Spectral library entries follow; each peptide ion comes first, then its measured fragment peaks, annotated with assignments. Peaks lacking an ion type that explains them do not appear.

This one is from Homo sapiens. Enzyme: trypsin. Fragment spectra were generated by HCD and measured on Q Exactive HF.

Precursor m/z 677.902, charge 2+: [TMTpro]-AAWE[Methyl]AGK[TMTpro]
159.092/58 "imm(W)";
258.124/75 "internal-AW";
305.214/537 "whole tag";
348.257/352 "a1";
376.252/999 "b1";
401.182/52 "internal-AWE[Methyl]";
419.294/121 "a2";
447.289/815 "b2";
451.320/423 "y1";
508.342/616 "y2";
579.379/487 "y3";
605.373/264 "a3";
633.368/497 "b3";
722.437/303 "y4";
776.427/496 "b4";
847.460/221 "b5";
908.518/177 "y5";
979.548/141 "y6"
P(correct): 0.90

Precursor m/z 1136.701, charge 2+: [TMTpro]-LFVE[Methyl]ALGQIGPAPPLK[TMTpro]
120.081/36 "imm(F)";
299.172/16 "internal-LGQ";
305.215/124 "whole tag";
308.197/21 "internal-PPL";
390.304/70 "a1";
418.299/266 "b1";
451.321/272 "y1";
537.372/23 "a2";
564.407/46 "y2";
565.367/212 "b2";
636.442/44 "a3";
661.459/127 "y3";
664.437/209 "b3";
740.501/22 "y4-H2O";
758.511/999 "y4";
807.496/199 "b4";
850.542/27 "a5";
878.533/229 "b5";
926.602/64 "y6";
983.623/165 "y7";
991.616/136 "b6";
1048.638/71 "b7";
1096.712/37 "y8";
1148.702/16 "a8";
1176.695/108 "b8";
1281.786/32 "y10";
1282.789/49 "y10 13C";
1289.779/64 "b9";
1290.785/91 "b9 13C";
1346.804/38 "b10";
1514.889/19 "b12"
P(correct): 0.90

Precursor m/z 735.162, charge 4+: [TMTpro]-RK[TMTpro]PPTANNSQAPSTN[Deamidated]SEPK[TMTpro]
157.097/26 "internal-PS-CO";
167.082/30 "internal-PS-H2O";
185.092/42 "internal-PS";
217.082/23 "internal-TN[Deamidated]";
274.690/284 "y2++";
305.215/79 "whole tag";
401.167/91 "internal-PSTN[Deamidated]";
451.321/256 "y1";
488.199/23 "internal-PSTN[Deamidated]S";
525.648/37 "b9+++";
548.374/999 "y2";
568.333/130 "b10+++";
582.808/67 "y8++";
592.013/150 "b11+++";
617.243/30 "internal-PSTN[Deamidated]SE";
659.405/57 "y3-H2O";
677.417/86 "y3";
725.401/40 "b15+++";
744.453/60 "b8++";
764.449/132 "y4";
778.965/33 "b9-H2O++";
787.968/84 "b9++";
842.994/44 "b10-H2O++";
851.998/394 "b10++";
879.004/51 "b11-NH3++";
879.476/95 "y5";
887.516/394 "b11++";
893.623/23 "b2";
979.559/36 "b13++";
980.524/34 "y6";
1067.555/26 "y7";
1087.594/38 "b15++";
1164.608/55 "y8"
P(correct): 0.98

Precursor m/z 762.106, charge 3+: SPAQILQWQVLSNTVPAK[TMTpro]
101.072/34 "imm(Q)";
141.103/42 "internal-PA-CO";
157.097/31 "a2";
159.092/64 "imm(W)";
169.098/35 "internal-PA";
185.092/46 "b2";
198.088/59 "internal-NT-H2O";
201.124/19 "internal-LS";
216.098/32 "internal-NT";
238.119/19 "b3-H2O";
242.150/25 "internal-QI";
256.129/42 "b3";
285.120/113 "internal-SNT-H2O";
297.156/71 "internal-PAQ";
303.131/31 "internal-SNT";
305.215/48 "whole tag";
310.209/152 "y3++";
315.146/60 "internal-QW";
356.193/24 "a4";
384.188/128 "b4";
410.240/32 "internal-PAQI";
443.204/20 "internal-QWQ";
451.321/280 "y1";
469.279/38 "a5";
480.247/20 "b5-NH3";
497.273/108 "b5";
522.358/158 "y2";
523.324/20 "internal-PAQIL";
610.358/58 "b6";
619.411/999 "y3";
651.385/35 "internal-PAQILQ";
718.483/52 "y4";
738.416/142 "b7";
924.497/59 "b8";
1052.556/75 "b9";
1151.623/65 "b10";
1264.705/19 "b11";
1265.716/20 "b11 13C"
P(correct): 0.99